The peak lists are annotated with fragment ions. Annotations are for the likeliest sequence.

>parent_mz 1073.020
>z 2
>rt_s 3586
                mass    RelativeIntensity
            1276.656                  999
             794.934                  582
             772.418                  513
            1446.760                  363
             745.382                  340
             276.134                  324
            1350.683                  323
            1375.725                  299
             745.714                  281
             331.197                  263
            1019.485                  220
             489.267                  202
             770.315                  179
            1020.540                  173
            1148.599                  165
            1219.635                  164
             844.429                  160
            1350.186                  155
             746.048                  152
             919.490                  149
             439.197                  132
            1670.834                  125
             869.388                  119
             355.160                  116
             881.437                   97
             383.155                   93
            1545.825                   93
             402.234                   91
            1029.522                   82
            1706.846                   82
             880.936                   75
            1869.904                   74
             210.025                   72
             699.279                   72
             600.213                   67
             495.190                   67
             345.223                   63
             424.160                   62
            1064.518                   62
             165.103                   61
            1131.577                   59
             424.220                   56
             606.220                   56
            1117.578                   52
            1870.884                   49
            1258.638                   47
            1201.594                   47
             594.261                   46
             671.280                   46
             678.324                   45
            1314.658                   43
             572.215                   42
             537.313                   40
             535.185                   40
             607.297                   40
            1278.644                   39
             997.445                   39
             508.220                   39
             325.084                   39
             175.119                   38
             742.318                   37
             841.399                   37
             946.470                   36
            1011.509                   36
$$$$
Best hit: unidentified
Observed mass: 2144.025 Da

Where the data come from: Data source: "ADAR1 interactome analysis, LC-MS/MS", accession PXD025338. Sample from Homo sapiens. The sample: strain: HEK-293T; material: cells. The digestion used trypsin. Acquisition details: instrument Q Exactive, fragmentation HCD.